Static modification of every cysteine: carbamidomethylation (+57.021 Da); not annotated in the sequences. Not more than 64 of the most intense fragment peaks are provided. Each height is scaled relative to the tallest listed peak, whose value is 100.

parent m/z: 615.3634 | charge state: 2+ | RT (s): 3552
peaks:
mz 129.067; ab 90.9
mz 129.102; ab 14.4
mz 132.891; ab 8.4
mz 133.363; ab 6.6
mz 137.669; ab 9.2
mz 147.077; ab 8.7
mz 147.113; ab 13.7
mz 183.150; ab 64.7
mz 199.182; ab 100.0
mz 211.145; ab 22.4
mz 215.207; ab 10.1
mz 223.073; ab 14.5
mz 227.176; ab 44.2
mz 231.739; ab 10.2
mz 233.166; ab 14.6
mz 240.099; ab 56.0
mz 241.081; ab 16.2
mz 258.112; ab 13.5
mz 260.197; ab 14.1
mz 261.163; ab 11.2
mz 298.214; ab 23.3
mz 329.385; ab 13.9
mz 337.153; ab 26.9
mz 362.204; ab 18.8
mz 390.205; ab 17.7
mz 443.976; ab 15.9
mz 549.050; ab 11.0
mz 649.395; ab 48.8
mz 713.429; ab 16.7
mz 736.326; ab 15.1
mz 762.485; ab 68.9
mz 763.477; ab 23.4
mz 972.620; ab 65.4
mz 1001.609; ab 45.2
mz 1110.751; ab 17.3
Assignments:
- 147.113: y1 +K
- 260.197: y2 +L
- 649.395: y5 +FEL
- 762.485: y6 +L
- 972.620: y8 +PL
- 258.112: b2 +EQ
- 129.102: y1-H2O
- 240.099: b2-H2O
- 241.081: b2-NH3
- 337.153: b3-H2O
- 390.205: internal LFE
- 713.429: internal PLLFEL
Top candidate: EQPLLFELLK (probable, 90%)
PTMs: none | Calculated monoisotopic mass: 1228.7067 Da | Backbone bonds with an ion: 5 of 9 | Observed mass: 1228.712 Da

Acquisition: The origin of the sample is Homo sapiens. Fragmentation was done with HCD.